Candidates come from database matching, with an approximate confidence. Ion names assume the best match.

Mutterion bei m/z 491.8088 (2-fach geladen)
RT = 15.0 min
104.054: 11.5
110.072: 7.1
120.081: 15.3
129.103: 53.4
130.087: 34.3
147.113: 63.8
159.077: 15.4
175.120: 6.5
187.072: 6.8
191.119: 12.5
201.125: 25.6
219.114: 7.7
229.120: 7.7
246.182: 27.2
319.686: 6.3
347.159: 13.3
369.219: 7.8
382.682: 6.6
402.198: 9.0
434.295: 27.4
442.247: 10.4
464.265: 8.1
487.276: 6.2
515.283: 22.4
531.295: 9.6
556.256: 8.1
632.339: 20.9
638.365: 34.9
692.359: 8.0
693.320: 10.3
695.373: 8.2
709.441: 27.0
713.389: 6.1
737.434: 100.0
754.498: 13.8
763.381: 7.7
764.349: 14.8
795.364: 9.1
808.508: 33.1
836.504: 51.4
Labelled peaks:
m/z 147.11: y(1) +K
m/z 246.18: y(2) +V
m/z 754.50: y(7)
m/z 434.30: y(8)++ +L
m/z 229.12: b(2) +DL
m/z 442.25: b(4) +GR
m/z 638.37: b(6) +PV
m/z 319.69: b(6)++
m/z 737.43: b(7) +V
m/z 369.22: b(7)++
m/z 836.50: b(8) +V
m/z 129.10: y(1)-H2O
m/z 130.09: y(1)-NH3
m/z 201.13: a(2)
m/z 709.44: a(7)
m/z 808.51: a(8)
Hits: {"DLGRPVVVK": "99%"}
Calculated mass: 981.5971 Da
Backbone bonds with an ion: 6 of 8
Source protein: Phosphoribosylamine--glycine ligase (purD, A0A4V0YQQ2)
Location: 135-143
Measured neutral mass: 981.603 Da

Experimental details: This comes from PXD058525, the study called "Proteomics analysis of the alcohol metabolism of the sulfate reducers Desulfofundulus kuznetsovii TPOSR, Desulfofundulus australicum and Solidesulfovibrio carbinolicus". Conditions of this sample: material: cells; genotype: wild type; treatment: electron donor: methanol; dose: 20 mM; medium: sulfate basal medium with cobalt and vitamin B12; time: mid-exponential phase. Digestion protease: trypsin. Fragment spectra were generated by HCD and measured on Orbitrap Exploris 480.